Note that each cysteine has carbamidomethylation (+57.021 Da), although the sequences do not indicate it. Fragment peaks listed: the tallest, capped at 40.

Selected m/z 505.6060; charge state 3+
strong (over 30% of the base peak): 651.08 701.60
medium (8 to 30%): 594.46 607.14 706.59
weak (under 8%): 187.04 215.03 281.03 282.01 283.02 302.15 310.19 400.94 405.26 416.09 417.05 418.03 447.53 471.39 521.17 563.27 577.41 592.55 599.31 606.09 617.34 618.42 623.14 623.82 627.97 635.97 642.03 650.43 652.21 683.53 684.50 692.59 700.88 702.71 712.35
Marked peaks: y5 712.35, y9++ 594.46, y10++ +L 651.08, y11++ +T 701.60, b2 +IT 215.03, b11++ 684.50, a2 187.04
Candidate sequences:
- ITLFRTALKCYE 99%
Elemental formula: C69H111N17O19S | Theoretical neutral mass: 1513.7963 Da | Matched intensity: 61% | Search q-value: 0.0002 | Protein match: N-terminal acetyltransferase A complex subunit nat1 (nat1, O74985) | Protein's organism: Schizosaccharomyces pombe | Precursor neutral mass: 1513.796 Da

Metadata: The sample was obtained from Schizosaccharomyces pombe OY26. Experimental condition: strain: oy26; material: whole cell lysate; extract: in-gel digest with GluC. Digestion protease: Glu-C. Run on LTQ Orbitrap Elite, fragmented with CID. Low-resolution MS/MS; allow 0.5 m/z on fragment masses.